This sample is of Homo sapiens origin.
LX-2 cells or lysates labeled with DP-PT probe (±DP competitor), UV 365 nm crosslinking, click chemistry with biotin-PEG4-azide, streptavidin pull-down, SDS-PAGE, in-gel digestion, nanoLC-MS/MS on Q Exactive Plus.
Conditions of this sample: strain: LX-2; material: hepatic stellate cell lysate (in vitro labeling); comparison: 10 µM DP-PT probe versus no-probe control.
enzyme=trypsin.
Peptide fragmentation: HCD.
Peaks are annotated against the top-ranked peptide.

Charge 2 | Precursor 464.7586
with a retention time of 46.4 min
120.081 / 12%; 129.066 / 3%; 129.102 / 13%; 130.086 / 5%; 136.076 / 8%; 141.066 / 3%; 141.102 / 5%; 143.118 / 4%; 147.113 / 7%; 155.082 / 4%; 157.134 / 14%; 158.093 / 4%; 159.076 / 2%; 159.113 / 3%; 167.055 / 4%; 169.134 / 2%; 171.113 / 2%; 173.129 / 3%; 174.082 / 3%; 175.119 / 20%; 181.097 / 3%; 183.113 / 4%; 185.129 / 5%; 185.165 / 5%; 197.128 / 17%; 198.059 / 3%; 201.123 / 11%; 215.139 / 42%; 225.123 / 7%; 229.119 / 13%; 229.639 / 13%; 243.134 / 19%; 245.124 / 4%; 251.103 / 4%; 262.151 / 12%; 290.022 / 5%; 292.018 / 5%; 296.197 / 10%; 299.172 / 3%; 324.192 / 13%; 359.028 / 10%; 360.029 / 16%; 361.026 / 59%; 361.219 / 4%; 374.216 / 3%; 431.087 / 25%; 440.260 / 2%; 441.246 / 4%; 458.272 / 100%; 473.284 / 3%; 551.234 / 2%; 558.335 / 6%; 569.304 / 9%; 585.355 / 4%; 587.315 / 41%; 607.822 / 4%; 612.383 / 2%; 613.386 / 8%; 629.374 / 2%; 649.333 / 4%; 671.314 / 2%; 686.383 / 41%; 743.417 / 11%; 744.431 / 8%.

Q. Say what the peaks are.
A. 175.119 y1 +R, 262.151 y2 +S, 361.219 y3 +V, 458.272 y4 +P, 229.639 y4++, 587.315 y5 +E, 686.383 y6 +V, 243.134 b2 +EL, 158.093 y1-NH3, 245.124 y2-NH3, 440.260 y4-H2O, 441.246 y4-NH3, 569.304 y5-H2O, 225.123 b2-H2O, 324.192 b3-H2O, 215.139 a2, 169.134 PV-CO internal, 197.128 PV internal, 201.123 VE-CO internal, 229.119 VE internal

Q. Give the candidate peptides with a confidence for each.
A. ELVEPVSR [high, 99%]

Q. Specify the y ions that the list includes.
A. y1, y2, y3, y4, y5 and y6.